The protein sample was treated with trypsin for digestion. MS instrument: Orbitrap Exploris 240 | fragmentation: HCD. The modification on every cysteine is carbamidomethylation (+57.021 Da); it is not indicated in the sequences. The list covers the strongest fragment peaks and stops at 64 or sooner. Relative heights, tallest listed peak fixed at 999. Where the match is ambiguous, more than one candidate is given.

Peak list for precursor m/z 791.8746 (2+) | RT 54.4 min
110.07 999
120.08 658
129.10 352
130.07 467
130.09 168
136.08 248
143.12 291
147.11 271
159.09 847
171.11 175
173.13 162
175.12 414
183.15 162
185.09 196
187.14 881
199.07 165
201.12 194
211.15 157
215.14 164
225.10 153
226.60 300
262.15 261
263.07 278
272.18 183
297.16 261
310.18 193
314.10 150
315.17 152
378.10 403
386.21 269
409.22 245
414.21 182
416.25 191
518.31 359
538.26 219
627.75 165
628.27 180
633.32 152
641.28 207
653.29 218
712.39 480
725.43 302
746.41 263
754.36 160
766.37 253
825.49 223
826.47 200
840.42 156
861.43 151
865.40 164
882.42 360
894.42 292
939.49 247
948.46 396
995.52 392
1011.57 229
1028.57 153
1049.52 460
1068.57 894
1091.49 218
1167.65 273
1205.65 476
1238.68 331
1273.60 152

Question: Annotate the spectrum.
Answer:
y1 +K 147.11
y2 +Y 310.18
y5 +SED 641.28
y6 +L 754.36
y7 +Q 882.42
y8 +I 995.52
y10 +PL 1205.65
b2 +M(+15.99)D 263.07
b3 +D 378.10
y1-H2O 129.10
y1-NH3 130.09
y7-NH3 865.40
b2-CH4SO 199.07
b3-CH4SO 314.10
Y immonium 136.08

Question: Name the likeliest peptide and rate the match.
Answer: M(+15.99)DDPLIQLSEDYK 0.99

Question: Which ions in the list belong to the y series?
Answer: y1, y2, y5, y6, y7, y8 and y10.